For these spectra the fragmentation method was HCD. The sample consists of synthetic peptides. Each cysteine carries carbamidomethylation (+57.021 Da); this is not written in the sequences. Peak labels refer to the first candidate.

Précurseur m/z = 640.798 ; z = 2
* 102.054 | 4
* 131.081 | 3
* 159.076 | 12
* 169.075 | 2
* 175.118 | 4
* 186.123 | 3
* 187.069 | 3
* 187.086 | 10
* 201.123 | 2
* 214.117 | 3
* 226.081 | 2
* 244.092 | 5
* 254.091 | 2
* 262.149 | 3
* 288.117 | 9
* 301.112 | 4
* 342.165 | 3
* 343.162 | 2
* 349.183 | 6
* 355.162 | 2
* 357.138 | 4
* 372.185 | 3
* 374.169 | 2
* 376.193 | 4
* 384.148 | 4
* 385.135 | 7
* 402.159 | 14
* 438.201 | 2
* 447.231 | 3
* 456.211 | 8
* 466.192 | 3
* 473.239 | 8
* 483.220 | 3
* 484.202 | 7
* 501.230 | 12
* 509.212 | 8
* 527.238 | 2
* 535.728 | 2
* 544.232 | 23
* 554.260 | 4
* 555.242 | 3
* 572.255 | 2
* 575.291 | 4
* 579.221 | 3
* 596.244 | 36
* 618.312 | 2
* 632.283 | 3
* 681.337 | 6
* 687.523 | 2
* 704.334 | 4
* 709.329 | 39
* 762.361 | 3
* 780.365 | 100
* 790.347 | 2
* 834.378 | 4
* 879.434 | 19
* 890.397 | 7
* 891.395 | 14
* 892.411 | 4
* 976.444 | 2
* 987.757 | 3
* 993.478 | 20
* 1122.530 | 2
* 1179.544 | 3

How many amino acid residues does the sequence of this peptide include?
Residues: 12.

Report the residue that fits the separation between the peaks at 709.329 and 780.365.
Gap of 71.036 observed, consistent with residue mass 71.037 for alanine (A).

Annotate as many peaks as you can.
y1 +R (175.118), y2 +S (262.149), y3 +S (349.183), y4 +C (509.212), y5 +S (596.244), y6 +L (709.329), y7 +A (780.365), y8 +V (879.434), y9 +N (993.478), y10 +E (1122.530), y11 +G (1179.544), b2 +TG (159.076), b3 +E (288.117), b4 +N (402.159), b5 +V (501.230), y5-NH3 (579.221), y7-H2O (762.361), y9-NH3 (976.444), b4-H2O (384.148), b4-NH3 (385.135), b5-H2O (483.220), b5-NH3 (484.202), b6-H2O (554.260), b6-NH3 (555.242), a2 (131.081), a4 (374.169), precursor-NH3^2 (632.283), internal-NV-CO (186.123), internal-LS (201.123), internal-NV (214.117), internal-EN-H2O (226.081), internal-EN (244.092), internal-GEN (301.112), internal-ENV (343.162), imm(E) (102.054)

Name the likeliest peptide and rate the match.
TGENVALSCSSR - very high